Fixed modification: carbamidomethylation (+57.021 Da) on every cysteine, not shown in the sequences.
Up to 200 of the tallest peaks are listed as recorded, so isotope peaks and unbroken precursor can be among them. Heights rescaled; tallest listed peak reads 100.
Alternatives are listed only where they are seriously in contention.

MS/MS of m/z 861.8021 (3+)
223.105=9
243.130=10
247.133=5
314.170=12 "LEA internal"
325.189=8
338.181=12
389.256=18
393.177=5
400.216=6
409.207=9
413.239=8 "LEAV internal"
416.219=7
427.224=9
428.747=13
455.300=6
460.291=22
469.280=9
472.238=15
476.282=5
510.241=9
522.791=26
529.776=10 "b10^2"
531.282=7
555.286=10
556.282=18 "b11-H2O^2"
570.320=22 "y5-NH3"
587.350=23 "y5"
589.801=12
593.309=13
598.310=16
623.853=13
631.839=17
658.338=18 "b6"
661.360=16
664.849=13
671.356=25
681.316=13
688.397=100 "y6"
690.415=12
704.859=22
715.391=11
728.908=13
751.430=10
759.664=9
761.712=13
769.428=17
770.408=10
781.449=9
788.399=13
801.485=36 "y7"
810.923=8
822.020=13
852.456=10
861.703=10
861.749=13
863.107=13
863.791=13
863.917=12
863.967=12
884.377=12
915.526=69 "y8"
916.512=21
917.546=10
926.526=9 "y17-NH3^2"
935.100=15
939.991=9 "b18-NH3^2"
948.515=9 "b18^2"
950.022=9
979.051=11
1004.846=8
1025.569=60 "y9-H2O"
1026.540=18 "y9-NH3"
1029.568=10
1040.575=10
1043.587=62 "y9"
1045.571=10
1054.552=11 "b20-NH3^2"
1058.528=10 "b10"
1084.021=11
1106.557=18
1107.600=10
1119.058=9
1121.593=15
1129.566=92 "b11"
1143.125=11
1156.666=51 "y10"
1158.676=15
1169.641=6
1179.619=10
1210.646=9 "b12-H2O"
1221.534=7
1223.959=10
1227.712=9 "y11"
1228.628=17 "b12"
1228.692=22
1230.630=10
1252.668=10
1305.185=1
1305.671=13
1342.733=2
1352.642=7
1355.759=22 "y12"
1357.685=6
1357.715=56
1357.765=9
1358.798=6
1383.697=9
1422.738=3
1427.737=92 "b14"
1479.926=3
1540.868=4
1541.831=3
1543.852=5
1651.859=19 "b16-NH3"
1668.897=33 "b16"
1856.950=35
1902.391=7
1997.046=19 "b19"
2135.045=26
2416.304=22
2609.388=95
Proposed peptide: TKEEVAGTLEAVQAIQNITQALQK
P(correct): 90%
PTMs: none | Formula: C111H191N31O39 | Precursor error: -2.7 ppm | Cleavages seen: 11 of 23 | Source protein: F-BAR domain only protein 2 (Fcho2, Q3UQN2) | Protein positions: 115-138 | Taxon: Mus musculus

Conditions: Biological source: Mus musculus. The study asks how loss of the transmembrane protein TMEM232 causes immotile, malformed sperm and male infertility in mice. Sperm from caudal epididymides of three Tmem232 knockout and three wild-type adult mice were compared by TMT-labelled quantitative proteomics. Proteolytic enzyme: trypsin. For these measurements the instrument was timsTOF Pro. Fragment m/z values are singly charged equivalents where a charge could be assigned, and as recorded otherwise.